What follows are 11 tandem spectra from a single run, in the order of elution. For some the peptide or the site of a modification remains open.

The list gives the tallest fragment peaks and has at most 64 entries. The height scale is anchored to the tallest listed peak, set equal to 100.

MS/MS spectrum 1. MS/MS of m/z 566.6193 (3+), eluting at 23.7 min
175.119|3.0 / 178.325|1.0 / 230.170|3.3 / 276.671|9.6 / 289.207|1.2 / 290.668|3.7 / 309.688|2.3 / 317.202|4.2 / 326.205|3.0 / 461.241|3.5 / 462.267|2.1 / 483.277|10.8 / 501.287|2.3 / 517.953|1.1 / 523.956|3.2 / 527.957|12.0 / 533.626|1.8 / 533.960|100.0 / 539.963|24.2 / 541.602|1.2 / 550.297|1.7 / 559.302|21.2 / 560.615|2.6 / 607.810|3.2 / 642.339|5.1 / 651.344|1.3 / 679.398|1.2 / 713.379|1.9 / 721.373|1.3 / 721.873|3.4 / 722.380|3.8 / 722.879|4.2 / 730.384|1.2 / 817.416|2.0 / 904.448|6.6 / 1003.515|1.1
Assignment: (tmt)-SPS(ph)PVSSERSLSR
Confidence: 0.98
Theoretical neutral mass: 1696.8348 Da; Error: +0.7 ppm; Share of listed intensity explained: 69%; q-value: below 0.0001; Observed mass: 1696.836 Da
Fragment matches:
y1	175.119
intact tag	230.170
a1	289.207
y5++	309.688
b1	317.202
y8++	461.241
y4	462.267
b3-H3PO4	483.277
precursor-H3PO4+++	533.960
y10-H2O++	550.297
y10++	559.302
precursor-H2O+++	560.615
y12-H3PO4++	642.339
b5-H3PO4	679.398
b12-H3PO4++	713.379
y6-NH3	730.384
y7-NH3	817.416
y8-NH3	904.448
y9-NH3	1003.515

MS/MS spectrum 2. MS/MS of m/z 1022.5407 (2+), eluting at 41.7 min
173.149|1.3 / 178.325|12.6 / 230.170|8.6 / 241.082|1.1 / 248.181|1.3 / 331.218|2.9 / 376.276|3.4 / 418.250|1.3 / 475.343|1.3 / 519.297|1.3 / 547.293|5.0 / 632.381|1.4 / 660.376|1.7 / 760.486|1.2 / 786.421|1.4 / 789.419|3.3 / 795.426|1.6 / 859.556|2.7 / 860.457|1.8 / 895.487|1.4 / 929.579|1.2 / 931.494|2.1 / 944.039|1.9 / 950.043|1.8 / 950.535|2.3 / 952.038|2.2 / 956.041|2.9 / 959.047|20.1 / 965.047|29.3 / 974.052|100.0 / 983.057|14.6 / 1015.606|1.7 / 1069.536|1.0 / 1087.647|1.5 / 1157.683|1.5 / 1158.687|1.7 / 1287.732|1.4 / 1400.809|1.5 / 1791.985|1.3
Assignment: (tmt)-TSELEAAS(ph)SVREVK(tmt)
Confidence: 0.50
Close rivals: (tmt)-TSELEAASS(ph)VREVK(tmt) - 0.40
Localization is not certain.
Observed mass: 2043.067 Da
Fragment matches (top candidate):
intact tag	230.170
b1	331.218
y1	376.276
b2	418.250
y2	475.343
a3	519.297
b3	547.293
a4	632.381
b4	660.376
y4	760.486
b5	789.419
y5	859.556
b6	860.457
b7	931.494
y7-H3PO4	1015.606
y9-H3PO4	1157.683
y9-H3PO4 isotope	1158.687

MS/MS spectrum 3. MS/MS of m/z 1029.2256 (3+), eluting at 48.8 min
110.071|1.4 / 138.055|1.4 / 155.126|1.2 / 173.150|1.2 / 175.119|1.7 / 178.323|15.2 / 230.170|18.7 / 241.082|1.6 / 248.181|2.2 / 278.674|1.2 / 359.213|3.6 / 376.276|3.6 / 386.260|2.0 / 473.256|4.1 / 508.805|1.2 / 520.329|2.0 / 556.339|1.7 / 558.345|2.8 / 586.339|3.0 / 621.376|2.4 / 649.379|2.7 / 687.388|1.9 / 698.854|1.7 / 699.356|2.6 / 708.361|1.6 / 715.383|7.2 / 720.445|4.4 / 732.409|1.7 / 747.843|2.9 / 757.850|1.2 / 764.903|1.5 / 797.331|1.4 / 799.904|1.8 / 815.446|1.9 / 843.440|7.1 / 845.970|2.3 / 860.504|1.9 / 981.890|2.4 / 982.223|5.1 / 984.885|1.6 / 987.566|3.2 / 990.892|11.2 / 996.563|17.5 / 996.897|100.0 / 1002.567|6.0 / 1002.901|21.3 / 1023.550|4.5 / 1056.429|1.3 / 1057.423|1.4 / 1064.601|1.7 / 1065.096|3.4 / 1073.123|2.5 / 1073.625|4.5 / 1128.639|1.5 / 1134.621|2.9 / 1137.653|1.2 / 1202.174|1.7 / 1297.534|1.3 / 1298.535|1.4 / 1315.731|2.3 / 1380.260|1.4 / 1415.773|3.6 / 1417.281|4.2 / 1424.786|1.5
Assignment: (tmt)-ENLEQPK(tmt)PFVTTERAS(ph)VTGSK(tmt)
Confidence: 0.95
Theoretical neutral mass: 3084.6465 Da; Error: +2.7 ppm; Share of listed intensity explained: 33%; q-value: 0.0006; Observed mass: 3084.655 Da
Fragment matches:
intact tag	230.170
b1	359.213
y1	376.276
b2	473.256
y8-H3PO4++	508.805
y3	520.329
a3	558.345
b3	586.339
y4	621.376
b7++	649.379
a4	687.388
b4	715.383
y5	720.445
a5	815.446
b5	843.440
y14-H3PO4++	845.970
y7-H3PO4	860.504
precursor-H3PO4+++	996.563
precursor-NH3+++	1023.550
b14++	1064.601
b14++ isotope	1065.096
y16-H3PO4++	1073.123
y16-H3PO4++ isotope	1073.625
b16-H3PO4++	1134.621

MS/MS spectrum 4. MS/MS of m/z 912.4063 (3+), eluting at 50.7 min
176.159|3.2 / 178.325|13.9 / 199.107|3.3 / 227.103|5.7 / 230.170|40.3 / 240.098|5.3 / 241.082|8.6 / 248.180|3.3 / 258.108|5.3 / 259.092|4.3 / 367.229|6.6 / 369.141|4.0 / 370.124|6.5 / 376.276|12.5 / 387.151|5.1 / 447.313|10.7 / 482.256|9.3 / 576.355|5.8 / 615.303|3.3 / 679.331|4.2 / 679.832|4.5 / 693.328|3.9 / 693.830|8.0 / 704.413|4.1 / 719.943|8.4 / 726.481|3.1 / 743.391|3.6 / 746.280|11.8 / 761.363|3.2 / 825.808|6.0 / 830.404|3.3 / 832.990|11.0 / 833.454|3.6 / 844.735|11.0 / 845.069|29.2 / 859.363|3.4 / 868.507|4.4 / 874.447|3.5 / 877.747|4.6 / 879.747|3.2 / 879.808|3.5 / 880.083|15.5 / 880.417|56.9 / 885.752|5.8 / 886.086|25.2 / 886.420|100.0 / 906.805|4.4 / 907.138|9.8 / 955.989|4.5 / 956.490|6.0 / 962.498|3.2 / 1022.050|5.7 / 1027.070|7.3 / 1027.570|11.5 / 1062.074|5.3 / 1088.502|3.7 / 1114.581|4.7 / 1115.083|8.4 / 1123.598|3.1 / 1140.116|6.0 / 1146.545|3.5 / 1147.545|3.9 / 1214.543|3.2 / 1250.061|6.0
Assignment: (tmt)-HDC(mmts)DLLREQYEEEQES(ph)K(tmt)
Confidence: 0.50
Close rivals: (tmt)-HDC(mmts)DLLREQY(ph)EEEQESK(tmt) - 0.40
Localization is not certain.
Observed mass: 2734.197 Da
Fragment matches (top candidate):
intact tag	230.170
b1	367.229
y1	376.276
b2	482.256
b9++	693.328
b4	746.280
b5	859.363
precursor-H3PO4+++	879.747

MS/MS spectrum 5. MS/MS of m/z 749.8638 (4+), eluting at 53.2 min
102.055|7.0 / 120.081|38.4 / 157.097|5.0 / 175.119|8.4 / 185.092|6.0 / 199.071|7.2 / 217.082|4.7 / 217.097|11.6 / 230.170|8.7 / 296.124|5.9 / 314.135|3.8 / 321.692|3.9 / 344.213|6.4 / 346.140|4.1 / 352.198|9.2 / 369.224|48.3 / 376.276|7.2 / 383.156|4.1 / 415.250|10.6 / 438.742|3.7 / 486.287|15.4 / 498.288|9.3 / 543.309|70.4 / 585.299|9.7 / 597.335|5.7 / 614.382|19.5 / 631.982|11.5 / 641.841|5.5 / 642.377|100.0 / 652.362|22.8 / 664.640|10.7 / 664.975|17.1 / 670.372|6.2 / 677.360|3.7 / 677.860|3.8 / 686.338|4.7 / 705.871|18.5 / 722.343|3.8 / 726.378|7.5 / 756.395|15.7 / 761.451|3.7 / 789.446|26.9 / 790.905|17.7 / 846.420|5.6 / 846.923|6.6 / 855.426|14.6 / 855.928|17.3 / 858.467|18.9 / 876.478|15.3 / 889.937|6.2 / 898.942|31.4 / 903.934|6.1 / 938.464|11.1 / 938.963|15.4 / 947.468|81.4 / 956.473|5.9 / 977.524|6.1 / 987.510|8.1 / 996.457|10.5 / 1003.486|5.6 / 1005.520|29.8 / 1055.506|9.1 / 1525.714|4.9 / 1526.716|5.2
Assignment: (tmt)-NAAGVFSEPSES(ph)TGAITARDEVEPPR
Confidence: 0.95
Theoretical neutral mass: 2995.4127 Da; Error: +4.5 ppm; Share of listed intensity explained: 82%; Observed mass: 2995.426 Da
Fragment matches:
Imm-E	102.055
Imm-F	120.081
GV internal	157.097
y1	175.119
PS internal	185.092
SE-H2O internal	199.071
SE internal	217.082
intact tag	230.170
SEP-H2O internal	296.124
SEP internal	314.135
b1	344.213
y3-NH3	352.198
y3	369.224
b2	415.250
b3	486.287
b4	543.309
y10++	585.299
y5	597.335
a5	614.382
y11++	641.841
b5	642.377
y18+++	664.640
y18+++ isotope	664.975
y12++	677.360
y12++ isotope	677.860
y13++	705.871
y6	726.378
y14++	756.395
a6	761.451
b6	789.446
y15-H3PO4++	790.905
y16-H3PO4++	855.426
y16-H3PO4++ isotope	855.928
b7-H2O	858.467
b7	876.478
y17-H3PO4++	898.942
y18-H3PO4++	947.468
a8	977.524
b8-H2O	987.510
y18++	996.457
b8	1005.520
y20-H3PO4++	1055.506

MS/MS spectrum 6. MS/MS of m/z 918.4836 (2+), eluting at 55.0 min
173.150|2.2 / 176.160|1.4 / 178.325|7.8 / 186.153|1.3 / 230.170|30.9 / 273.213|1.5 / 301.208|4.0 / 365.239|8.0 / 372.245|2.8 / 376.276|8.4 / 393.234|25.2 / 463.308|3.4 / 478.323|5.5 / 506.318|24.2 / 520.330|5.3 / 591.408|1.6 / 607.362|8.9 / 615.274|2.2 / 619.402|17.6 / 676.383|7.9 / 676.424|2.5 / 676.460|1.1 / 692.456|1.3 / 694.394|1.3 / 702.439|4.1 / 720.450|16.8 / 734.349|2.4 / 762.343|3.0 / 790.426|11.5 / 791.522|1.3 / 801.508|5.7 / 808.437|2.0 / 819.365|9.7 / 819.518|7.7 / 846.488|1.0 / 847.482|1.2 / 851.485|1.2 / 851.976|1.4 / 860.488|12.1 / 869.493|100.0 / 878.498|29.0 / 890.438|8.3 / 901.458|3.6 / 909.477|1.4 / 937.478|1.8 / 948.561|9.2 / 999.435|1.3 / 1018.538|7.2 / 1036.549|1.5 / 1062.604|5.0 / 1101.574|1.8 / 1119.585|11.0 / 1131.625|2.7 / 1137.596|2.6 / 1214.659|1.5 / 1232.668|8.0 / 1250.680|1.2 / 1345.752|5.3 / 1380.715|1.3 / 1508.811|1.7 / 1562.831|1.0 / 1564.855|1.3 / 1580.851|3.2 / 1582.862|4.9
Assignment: (tmt)-YILTVENS(ph)SGSK(tmt)
Confidence: 0.98
Theoretical neutral mass: 1834.9483 Da; Error: +2.3 ppm; Share of listed intensity explained: 73%; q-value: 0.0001; Observed mass: 1834.953 Da
Fragment matches:
intact tag	230.170
a1	365.239
y1	376.276
b1	393.234
y2	463.308
a2	478.323
b2	506.318
y3	520.330
a3	591.408
y4	607.362
b3	619.402
y5-H3PO4	676.383
a4	692.456
b4-H2O	702.439
b4	720.450
y6-H3PO4	790.426
a5	791.522
b5-H2O	801.508
b5	819.518
precursor-H3PO4++	869.493
precursor-H2O++	909.477
b6	948.561
y7-H2O	999.435
y8-H3PO4	1018.538
b7	1062.604
y9-H3PO4	1119.585
b8-H3PO4	1131.625
y10-H3PO4	1232.668
y11-H3PO4	1345.752

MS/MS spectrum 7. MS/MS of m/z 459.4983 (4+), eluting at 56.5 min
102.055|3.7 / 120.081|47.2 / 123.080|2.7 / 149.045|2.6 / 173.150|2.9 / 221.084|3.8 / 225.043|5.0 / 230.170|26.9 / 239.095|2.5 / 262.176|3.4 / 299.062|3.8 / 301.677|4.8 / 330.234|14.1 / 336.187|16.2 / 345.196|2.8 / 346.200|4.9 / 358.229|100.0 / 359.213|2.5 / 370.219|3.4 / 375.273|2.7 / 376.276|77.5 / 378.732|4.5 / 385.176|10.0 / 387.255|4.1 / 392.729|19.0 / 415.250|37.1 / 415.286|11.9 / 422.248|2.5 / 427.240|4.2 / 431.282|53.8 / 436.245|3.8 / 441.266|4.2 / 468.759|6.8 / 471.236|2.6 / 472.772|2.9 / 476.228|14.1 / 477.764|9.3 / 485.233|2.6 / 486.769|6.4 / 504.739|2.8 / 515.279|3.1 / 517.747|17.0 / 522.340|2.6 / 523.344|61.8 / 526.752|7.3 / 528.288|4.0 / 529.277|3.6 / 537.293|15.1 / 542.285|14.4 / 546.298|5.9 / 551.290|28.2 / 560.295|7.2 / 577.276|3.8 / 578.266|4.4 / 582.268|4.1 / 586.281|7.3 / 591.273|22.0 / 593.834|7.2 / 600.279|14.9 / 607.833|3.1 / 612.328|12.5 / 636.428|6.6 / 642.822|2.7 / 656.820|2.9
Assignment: (tmt)-ESRS(ph)LSTELFK(tmt)
Confidence: 0.85
Close rivals: (tmt)-ES(ph)RSLSTELFK(tmt) - 0.10
Localization is not certain.
Theoretical neutral mass: 1833.9643 Da; Error: -0.1 ppm; Share of listed intensity explained: 50%; Observed mass: 1833.964 Da
Fragment matches (top candidate):
Imm-E	102.055
Imm-F	120.081
intact tag	230.170
y2++	262.176
b3++	301.677
b4-H3PO4++	336.187
b1	359.213
y1	376.276
b4++	385.176
b5-H3PO4++	392.729
b6-H3PO4++	436.245
b6-H2O++	476.228
b6++	485.233
b7-H3PO4++	486.769
y2	523.344
b7-H2O++	526.752
b8-H3PO4++	551.290
b8-H2O++	591.273
b8++	600.279
b9-H3PO4++	607.833
precursor+++	612.328
y3	636.428
b9++	656.820

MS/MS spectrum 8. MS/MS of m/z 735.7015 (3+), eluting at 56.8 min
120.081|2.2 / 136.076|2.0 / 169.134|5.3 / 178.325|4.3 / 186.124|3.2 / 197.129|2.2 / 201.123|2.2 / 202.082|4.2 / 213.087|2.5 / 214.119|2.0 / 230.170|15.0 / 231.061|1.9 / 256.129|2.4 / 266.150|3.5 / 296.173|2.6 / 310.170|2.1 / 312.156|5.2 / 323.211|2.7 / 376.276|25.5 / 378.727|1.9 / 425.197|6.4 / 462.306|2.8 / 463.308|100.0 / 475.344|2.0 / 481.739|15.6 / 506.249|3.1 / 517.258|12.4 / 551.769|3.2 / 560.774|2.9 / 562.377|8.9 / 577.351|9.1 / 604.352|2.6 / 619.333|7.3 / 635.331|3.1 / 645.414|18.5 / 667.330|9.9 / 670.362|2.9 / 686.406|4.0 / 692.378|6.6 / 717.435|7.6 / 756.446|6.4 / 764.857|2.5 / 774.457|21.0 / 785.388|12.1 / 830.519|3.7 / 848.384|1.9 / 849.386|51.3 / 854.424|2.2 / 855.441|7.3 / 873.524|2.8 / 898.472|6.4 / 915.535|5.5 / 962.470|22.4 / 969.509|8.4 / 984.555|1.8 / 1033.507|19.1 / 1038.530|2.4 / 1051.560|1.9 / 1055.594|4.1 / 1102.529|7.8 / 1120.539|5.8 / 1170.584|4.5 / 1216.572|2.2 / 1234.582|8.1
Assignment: (tmt)-M(ox)EIDDLASNVET(ph)VSK(tmt)
Confidence: 0.90
Theoretical neutral mass: 2204.0689 Da; Error: +6.2 ppm; Share of listed intensity explained: 69%; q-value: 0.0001; Observed mass: 2204.083 Da
Fragment matches:
NV-CO internal	186.124
SN internal	202.082
NV internal	214.119
intact tag	230.170
DD internal	231.061
y4-H3PO4++	323.211
y1	376.276
y2	463.308
b2	506.249
y3	562.377
b3	619.333
y4-H3PO4	645.414
b4-CH4SO	670.362
y5-H3PO4	774.457
b5-CH4SO	785.388
b5	849.386
y5-H2O	854.424
y6-H3PO4	873.524
b6-CH4SO	898.472
b6	962.470
b7-CH4SO	969.509
b7	1033.507
b8-H2O	1102.529
b8	1120.539
b9-CH4SO	1170.584
b9-H2O	1216.572
b9	1234.582

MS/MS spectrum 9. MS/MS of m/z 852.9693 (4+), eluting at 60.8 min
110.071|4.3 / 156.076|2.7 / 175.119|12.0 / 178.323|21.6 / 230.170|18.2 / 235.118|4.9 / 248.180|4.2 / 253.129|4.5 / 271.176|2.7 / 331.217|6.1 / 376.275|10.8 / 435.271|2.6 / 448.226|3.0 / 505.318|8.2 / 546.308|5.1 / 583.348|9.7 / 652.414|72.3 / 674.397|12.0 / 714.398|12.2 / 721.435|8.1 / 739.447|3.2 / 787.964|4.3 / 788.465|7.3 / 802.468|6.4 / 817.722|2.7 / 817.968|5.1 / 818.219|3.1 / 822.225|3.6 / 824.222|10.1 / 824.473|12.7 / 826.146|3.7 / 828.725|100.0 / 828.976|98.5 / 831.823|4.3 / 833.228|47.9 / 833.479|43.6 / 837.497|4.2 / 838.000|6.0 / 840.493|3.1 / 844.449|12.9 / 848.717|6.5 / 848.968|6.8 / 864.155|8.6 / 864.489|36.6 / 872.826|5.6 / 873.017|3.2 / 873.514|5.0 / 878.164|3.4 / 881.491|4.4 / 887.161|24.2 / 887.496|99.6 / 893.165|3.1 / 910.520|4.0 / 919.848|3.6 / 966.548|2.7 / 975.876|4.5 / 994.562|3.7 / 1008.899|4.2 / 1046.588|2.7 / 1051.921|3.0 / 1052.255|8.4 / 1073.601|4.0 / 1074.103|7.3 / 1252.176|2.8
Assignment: (tmt)-TTGGPAPVVRPAIAGVATTTSLRADS(ph)PPAVIR
Confidence: 0.50
Close rivals: (tmt)-TTGGPAPVVRPAIAGVATTTS(ph)LRADSPPAVIR - 0.15; (tmt)-TTGGPAPVVRPAIAGVATTT(ph)SLRADSPPAVIR - 0.10; (tmt)-TTGGPAPVVRPAIAGVATT(ph)TSLRADSPPAVIR - 0.05
Localization is not certain.
Observed mass: 3407.848 Da
Fragment matches (top candidate):
y1	175.119
intact tag	230.170
y2-NH3	271.176
b1	331.217
b4	546.308
b10++	583.348
y6	652.414
b6	714.398
y7-H3PO4	721.435
b15++	787.964
b15++ isotope	788.465
b16++	837.497
b16++ isotope	838.000
precursor-NH3++++	848.717
precursor-NH3++++ isotope	848.968
b25+++	864.155
b17++	873.017
b17++ isotope	873.514
b8	910.520
y22-H3PO4++	1073.601
y22-H3PO4++ isotope	1074.103

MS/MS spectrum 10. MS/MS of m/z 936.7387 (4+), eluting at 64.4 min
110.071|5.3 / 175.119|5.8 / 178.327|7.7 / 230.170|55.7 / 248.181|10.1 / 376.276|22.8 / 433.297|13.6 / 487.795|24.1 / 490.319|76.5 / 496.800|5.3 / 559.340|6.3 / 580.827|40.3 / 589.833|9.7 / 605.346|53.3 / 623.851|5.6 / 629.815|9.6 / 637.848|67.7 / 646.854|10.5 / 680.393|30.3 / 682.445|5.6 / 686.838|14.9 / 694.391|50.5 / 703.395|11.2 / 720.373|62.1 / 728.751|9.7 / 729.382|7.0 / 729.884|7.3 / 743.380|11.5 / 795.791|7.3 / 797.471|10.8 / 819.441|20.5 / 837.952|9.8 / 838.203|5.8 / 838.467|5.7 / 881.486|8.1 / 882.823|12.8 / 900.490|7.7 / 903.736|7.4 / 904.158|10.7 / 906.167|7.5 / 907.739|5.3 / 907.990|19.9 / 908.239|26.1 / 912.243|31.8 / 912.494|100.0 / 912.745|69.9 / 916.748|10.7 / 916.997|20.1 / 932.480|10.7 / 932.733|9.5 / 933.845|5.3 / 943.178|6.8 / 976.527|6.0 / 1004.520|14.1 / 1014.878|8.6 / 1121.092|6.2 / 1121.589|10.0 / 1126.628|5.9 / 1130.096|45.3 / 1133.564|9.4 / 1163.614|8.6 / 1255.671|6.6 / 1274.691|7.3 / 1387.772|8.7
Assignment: (tmt)-NK(tmt)FGS(ph)ADNIPNLK(tmt)DSLEEGQVDDGGK(tmt)
Confidence: 0.90
Theoretical neutral mass: 3742.9226 Da; Error: +0.8 ppm; Share of listed intensity explained: 71%; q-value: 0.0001; Observed mass: 3742.926 Da
Fragment matches:
intact tag	230.170
y1	376.276
y2	433.297
b5-H3PO4++	487.795
y3	490.319
b7-H3PO4++	580.827
y4	605.346
b7++	629.815
b8-H3PO4++	637.848
PNLK(tmt) internal	682.445
b8++	686.838
b9-H3PO4++	694.391
y5	720.373
b9++	743.380
PNLK(tmt)D internal	797.471
y6	819.441
precursor-H3PO4++++	912.243
precursor-H3PO4++++ isotope	912.494
precursor-H3PO4++++ 2nd isotope	912.745
precursor-NH3++++	932.480
precursor-NH3++++ isotope	932.733
y8	1004.520
y17-H2O++	1121.092
y17-NH3++	1121.589
y17++	1130.096
y9	1133.564
b8-H3PO4	1274.691
b9-H3PO4	1387.772

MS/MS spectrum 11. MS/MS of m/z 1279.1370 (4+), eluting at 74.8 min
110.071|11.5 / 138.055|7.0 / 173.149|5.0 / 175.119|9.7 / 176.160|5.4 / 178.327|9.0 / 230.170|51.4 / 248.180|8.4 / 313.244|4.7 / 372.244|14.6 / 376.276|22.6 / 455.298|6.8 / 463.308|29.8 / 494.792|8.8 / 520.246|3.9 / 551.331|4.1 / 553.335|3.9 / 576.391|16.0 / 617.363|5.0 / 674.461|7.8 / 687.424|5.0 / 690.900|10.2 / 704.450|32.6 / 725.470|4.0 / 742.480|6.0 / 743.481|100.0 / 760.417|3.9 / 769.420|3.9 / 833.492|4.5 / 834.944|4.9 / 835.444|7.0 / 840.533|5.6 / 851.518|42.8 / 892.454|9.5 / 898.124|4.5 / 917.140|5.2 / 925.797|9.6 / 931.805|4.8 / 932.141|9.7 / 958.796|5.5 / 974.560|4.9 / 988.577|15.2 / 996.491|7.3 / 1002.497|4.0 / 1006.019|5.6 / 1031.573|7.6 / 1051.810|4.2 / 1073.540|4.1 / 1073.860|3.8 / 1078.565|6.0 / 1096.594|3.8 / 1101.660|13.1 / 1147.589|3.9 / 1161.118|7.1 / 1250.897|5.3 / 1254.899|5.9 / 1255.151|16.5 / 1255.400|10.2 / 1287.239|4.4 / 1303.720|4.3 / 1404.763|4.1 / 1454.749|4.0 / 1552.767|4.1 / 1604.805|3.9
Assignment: (tmt)-SK(tmt)S(ph)PPPPEEEAK(tmt)DEEEDQTLVNLDTYTSDLHFQISK(tmt)
Confidence: 0.90
Theoretical neutral mass: 5112.5516 Da; Error: -6.4 ppm; Share of listed intensity explained: 63%; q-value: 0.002; Observed mass: 5112.519 Da
Fragment matches:
Imm-H	110.071
intact tag	230.170
b3-H3PO4++	372.244
y1	376.276
y2	463.308
y6++	494.792
y7++	551.331
y3	576.391
b2	674.461
y4-NH3	687.424
y4	704.450
b3-H3PO4	743.481
y12++	834.944
y12++ isotope	835.444
b4-H3PO4	840.533
y5	851.518
y13++	892.454
y6	988.577
y15++	1006.019
b13-H3PO4++	1031.573
y7	1101.660
y9	1303.720
y10	1404.763

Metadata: Sample organism: Mus musculus. Tissue proteins extracted, trypsin digested, TMT 10-plex labeled and pooled; acetyl-lysine immunoaffinity enrichment, then TiO2 phosphopeptide enrichment of flow-through; 2D nanoLC-MS/MS on Dionex UltiMate 3000 with Orbitrap Fusion Lumos, MS2 quantification. Sample details: strain: C57BL/6J; material: quadriceps muscle; extract: TiO2 phosphopeptide enrichment (acetyl-lysine flow-through); sex: male; mixed groups: young, aged, aged + Corylin, pooled reference. The proteins were cleaved with trypsin. MS/MS acquired on Orbitrap Fusion Lumos.